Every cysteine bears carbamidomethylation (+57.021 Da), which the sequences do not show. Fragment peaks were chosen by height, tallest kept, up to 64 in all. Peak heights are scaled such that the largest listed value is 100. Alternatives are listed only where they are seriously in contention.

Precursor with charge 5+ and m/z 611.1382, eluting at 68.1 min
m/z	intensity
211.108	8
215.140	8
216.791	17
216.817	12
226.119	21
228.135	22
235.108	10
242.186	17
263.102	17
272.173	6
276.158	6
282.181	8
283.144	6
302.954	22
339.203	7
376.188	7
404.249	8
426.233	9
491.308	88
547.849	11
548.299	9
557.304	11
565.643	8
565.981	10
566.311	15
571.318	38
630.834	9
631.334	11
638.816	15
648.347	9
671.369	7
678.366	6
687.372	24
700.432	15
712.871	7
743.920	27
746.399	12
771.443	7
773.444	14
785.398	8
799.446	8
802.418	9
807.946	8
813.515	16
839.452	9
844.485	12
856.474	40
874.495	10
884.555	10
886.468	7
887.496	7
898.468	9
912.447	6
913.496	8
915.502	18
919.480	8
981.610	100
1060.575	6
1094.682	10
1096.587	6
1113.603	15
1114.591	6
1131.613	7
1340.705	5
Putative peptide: LNYTRPGLPTLNPQLLEAWKNEVKEK (99%)
Modifications: none
Formula: C139H223N37O40
Share of listed intensity explained: 46%
Backbone bonds with an ion: 17 of 25
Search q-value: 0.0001
Observed mass: 3050.655 Da
Interpreted peaks: b(2)-NH3 at 211.108; internal TL at 215.140; internal PQ at 226.119; b(2) at 228.135; y(2) at 276.158; internal PQL at 339.203; y(3) at 404.249; internal PTLN at 426.233; b(10)-H2O(2+) at 548.299; b(10)(2+) at 557.304; y(9)(2+) at 566.311; y(14)(3+) at 571.318; y(10)(2+) at 630.834; y(10)(2+) M+1 at 631.334; b(5) at 648.347; y(11)-H2O(2+) at 678.366; y(11)(2+) at 687.372; y(12)(2+) at 743.920; y(6) at 746.399; b(7)-NH3 at 785.398; b(7) at 802.418; y(13)(2+) at 807.946; y(14)(2+) at 856.474; y(7) at 874.495; b(16)-H2O(2+) at 887.496; b(8)-NH3 at 898.468; y(15)(2+) at 913.496; b(8) at 915.502; y(8) at 1060.575; b(10)-NH3 at 1096.587; b(10) at 1113.603; y(9)-NH3 at 1114.591; y(9) at 1131.613

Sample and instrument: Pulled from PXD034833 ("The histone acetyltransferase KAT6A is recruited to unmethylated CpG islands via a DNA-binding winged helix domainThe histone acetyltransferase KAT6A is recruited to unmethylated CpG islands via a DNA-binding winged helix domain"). organism=Homo sapiens. Experimental condition: strain: HEK293; material: cells; extract: FLAG immunoprecipitation. Proteolysis was carried out with trypsin. Note that the data were acquired on Q Exactive HF with HCD fragmentation.